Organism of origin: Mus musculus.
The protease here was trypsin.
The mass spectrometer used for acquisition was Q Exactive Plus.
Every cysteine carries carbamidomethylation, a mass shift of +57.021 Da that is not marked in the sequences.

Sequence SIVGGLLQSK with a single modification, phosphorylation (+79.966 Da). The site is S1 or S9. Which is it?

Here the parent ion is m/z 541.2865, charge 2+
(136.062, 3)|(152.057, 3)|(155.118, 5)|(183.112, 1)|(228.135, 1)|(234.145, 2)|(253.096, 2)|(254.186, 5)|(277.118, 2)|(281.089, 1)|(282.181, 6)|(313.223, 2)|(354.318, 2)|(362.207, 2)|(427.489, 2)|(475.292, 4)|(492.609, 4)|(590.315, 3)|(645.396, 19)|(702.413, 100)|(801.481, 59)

S1 fits y6 at 645.396, y7 at 702.413 and y8 at 801.481; the alternative, S9, fails to. The modification is located at S1, i.e. S[Phospho]IVGGLLQSK.

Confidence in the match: very high, 99%
Fragment matches: y2 234.145, y3 362.207, y4 475.292, y6 645.396, y7 702.413, y8 801.481, b2 281.089, b2-H3PO4 183.112, b3-H3PO4 282.181, a2 253.096, int GGL 228.135